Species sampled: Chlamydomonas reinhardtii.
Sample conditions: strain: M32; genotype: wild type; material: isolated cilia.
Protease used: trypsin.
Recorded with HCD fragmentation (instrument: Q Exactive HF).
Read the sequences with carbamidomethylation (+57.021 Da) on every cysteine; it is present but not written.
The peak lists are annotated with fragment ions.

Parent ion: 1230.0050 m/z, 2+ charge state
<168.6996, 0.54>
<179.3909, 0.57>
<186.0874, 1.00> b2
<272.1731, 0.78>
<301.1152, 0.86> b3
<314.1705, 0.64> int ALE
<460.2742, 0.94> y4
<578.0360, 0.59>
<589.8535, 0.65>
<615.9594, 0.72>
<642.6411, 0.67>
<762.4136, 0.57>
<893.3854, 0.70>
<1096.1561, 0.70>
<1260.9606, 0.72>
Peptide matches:
  NADM[+15.9949]SEEM[+15.9949]QADAVDCATQALEK | 60%
Observed mass: 2457.995 Da